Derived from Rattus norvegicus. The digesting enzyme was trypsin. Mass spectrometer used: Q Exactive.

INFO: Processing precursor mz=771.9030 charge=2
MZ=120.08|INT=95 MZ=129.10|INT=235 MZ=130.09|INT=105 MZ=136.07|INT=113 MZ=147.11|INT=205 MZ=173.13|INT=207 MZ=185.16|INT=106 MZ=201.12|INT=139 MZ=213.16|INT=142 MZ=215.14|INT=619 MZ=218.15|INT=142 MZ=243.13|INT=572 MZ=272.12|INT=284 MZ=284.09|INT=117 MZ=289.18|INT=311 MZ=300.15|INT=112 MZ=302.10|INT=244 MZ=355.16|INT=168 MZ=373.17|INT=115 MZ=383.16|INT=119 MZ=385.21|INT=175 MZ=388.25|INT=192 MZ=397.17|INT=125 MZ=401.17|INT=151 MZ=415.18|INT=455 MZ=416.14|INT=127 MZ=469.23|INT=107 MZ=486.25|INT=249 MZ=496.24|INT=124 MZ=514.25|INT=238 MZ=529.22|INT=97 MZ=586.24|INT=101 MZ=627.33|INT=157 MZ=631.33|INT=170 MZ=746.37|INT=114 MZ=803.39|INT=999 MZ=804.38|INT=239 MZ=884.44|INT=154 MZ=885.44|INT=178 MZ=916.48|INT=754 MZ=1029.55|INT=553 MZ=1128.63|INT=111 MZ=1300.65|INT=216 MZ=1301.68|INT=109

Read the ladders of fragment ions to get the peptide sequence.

The neutral mass calculated from the precursor m/z 771.9030 and charge 2+ is 1541.791 Da.

y fragments, read from the C-terminus, starting with one water and one proton (19.018):
y1 147.11: +128.09 = K
y2 218.15: +71.04 = A
y3 289.18: +71.03 = A
y4 388.25: +99.07 = V
y6 631.33: +243.08 = a gap that may be D + Q, or E + N (this step gives no order)
y7 746.37: +115.04 = D
y8 803.39: +57.02 = G
y9 916.48: +113.09 = L/I
y10 1029.55: +113.07 = L/I
y11 1128.63: +99.08 = V
MH+ - last y ion: 414.17 = a gap of unknown composition

With a proton (1.007) as the starting point, the b ladder from the N-terminus reads:
b2 243.13: +242.12 = a gap that may be E + L/I, or K + N (this step gives no order)
b3 300.15: +57.02 = G
b4 415.18: +115.03 = D
b5 514.25: +99.07 = V
b6 627.33: +113.08 = L/I

Putting the steps together: <gap 242.12>GDVLLGD<gap 243.08>VAAK. This is not a full sequence. L is written for L/I.

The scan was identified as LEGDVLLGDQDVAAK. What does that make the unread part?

LE accounts for the 242.12 gap (calc. 242.127).
QD accounts for the 243.08 gap (calc. 243.086).
Whole peptide: calculated 1541.794 Da, measured 1541.791.

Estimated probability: 0.99
Assignments:
129.10	y1-H2O
130.09	y1-NH3
147.11	y1
185.16	int. VL-CO
201.12	y2-NH3
213.16	int. VL
215.14	a2
218.15	y2
243.13	b2
272.12	int. GDV
284.09	int. EGD-H2O
289.18	y3
300.15	b3
302.10	int. EGD
385.21	int. GDVL
388.25	y4
397.17	b4-H2O
401.17	int. EGDV
415.18	b4
416.14	int. GDQD
486.25	y5-NH3
496.24	b5-H2O
514.25	b5
627.33	b6
631.33	y6
746.37	y7
803.39	y8
916.48	y9
1029.55	y10
1128.63	y11
1300.65	y13